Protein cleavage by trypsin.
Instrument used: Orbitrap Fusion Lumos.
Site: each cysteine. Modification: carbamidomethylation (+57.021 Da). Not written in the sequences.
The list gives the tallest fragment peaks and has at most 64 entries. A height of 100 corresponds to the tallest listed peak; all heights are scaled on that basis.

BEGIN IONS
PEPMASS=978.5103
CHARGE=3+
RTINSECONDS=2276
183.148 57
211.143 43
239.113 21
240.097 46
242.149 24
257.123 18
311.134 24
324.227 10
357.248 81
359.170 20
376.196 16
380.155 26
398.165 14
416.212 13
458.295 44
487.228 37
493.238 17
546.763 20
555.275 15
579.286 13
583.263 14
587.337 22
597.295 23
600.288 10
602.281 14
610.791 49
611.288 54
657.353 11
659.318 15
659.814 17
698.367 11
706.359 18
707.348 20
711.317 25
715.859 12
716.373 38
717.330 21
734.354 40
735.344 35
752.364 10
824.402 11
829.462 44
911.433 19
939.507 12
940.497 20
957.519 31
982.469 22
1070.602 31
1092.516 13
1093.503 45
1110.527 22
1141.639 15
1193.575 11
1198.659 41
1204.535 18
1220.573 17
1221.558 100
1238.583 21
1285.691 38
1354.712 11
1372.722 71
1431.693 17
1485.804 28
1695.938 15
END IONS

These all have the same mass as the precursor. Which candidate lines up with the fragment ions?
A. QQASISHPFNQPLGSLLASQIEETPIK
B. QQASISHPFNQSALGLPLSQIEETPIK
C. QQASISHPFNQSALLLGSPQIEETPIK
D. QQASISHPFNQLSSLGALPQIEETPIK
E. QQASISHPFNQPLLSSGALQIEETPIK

E, i.e. QQASISHPFNQPLLSSGALQIEETPIK. Match counts for b and y ions: 12 for A, 11 for B, 12 for C, 12 for D and 17 for E.

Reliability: near certain, 99%
Marked peaks: 357.248 = y3, 458.295 = y4, 587.337 = y5, 716.373 = y6, 829.462 = y7, 957.519 = y8, 1070.602 = y9, 1141.639 = y10, 1198.659 = y11, 1285.691 = y12, 1372.722 = y13, 1485.804 = y14, 1695.938 = y16, 257.123 = b2, 752.364 = b7, 1110.527 = b10, 1238.583 = b11, 698.367 = y6-H2O, 939.507 = y8-H2O, 940.497 = y8-NH3, 1354.712 = y13-H2O, 239.113 = b2-H2O, 240.097 = b2-NH3, 311.134 = b3-NH3, 398.165 = b4-NH3, 597.295 = b6-H2O, 734.354 = b7-H2O, 735.344 = b7-NH3, 1092.516 = b10-H2O, 1093.503 = b10-NH3, 546.763 = b10-H2O²⁺, 1220.573 = b11-H2O, 1221.558 = b11-NH3, 610.791 = b11-H2O²⁺, 611.288 = b11-NH3²⁺, 659.318 = b12-H2O²⁺, 659.814 = b12-NH3²⁺, 1431.693 = b13-NH3, 715.859 = b13-H2O²⁺, 183.148 = PL-CO internal, 211.143 = PL internal, 242.149 = LQ internal, 324.227 = PLL internal, 359.170 = PFN internal, 487.228 = PFNQ internal